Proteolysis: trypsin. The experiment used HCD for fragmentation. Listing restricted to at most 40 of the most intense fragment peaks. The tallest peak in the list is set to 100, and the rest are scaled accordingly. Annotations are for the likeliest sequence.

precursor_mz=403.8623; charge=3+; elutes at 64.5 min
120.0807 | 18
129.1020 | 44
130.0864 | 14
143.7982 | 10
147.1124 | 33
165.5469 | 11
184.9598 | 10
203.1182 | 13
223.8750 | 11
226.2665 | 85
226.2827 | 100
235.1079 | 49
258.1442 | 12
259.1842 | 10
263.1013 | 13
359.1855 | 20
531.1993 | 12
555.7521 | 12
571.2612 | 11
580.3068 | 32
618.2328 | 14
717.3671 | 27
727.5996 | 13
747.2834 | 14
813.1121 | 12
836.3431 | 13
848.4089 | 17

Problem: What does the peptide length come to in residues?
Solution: 10 residues in total.

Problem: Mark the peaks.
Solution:
120.0807,immonium F
129.1020,y(1)-H2O
130.0864,y(1)-NH3
147.1124,y(1)
258.1442,y(2)-NH3
359.1855,y(6)^2
531.1993,int DFMH
555.7521,y(9)^2
580.3068,y(5)
717.3671,y(6)
848.4089,y(7)

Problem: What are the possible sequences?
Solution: VDFMHSFAQK
Assignment confidence: 0.99

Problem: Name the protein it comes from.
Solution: DNA-directed RNA polymerase subunit beta'' (rpoC2, Q7PCJ6, Chlamydomonas reinhardtii), residues 1916 to 1925.

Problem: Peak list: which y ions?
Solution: y1, y5, y6, y7 and y9.

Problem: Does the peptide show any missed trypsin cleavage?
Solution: No missed sites.